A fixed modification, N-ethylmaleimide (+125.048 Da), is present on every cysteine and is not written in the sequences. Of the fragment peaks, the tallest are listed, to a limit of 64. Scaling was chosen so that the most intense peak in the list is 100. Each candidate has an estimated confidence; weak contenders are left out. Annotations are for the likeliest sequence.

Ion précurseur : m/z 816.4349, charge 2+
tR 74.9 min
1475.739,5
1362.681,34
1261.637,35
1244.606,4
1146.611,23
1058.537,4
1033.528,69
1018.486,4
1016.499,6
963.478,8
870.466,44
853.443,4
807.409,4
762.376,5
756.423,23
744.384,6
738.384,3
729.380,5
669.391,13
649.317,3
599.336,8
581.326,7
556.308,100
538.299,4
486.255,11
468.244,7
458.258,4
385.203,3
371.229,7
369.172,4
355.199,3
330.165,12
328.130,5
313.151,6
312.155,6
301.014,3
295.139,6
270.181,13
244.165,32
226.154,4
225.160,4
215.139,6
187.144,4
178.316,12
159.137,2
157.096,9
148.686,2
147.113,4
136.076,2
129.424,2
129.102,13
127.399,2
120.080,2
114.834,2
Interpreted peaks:
129.102: a2
136.076: imm. Y
147.113: y1
157.096: b2
187.144: LT-CO internal
215.139: LT internal
226.154: y2-H2O
244.165: y2
270.181: b3
295.139: PSQ-H2O internal
312.155: LTD-H2O internal
313.151: PSQ internal
330.165: LTD internal
355.199: y3-NH3
371.229: b4
458.258: a5
468.244: b5-H2O
486.255: b5
538.299: y5-H2O
556.308: y5
581.326: b6-H2O
599.336: b6
669.391: y6
729.380: y13-H2O^2
738.384: y13^2
744.384: b7-H2O
756.423: y7
853.443: y8-NH3
870.466: y8
963.478: b9
1016.499: y9-NH3
1033.528: y9
1146.611: y10
1244.606: y11-NH3
1261.637: y11
1362.681: y12
Call: GVLTDLYNSLPSQPK (very high, 99%)
Precursor mass error: -0.9 ppm; Cleavages seen: 11 of 14; Measured neutral mass: 1630.855 Da; Stretches of unproven order: G1-V2, P11-Q13

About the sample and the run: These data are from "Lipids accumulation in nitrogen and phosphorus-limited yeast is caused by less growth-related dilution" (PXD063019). The study covers Yarrowia lipolytica and Rhodotorula toruloides. Sample conditions: strain: IFO0880; material: cells; method: label-free data-dependent acquisition, Orbitrap Fusion Lumos. Proteins were subjected to digestion with trypsin. These are HCD spectra.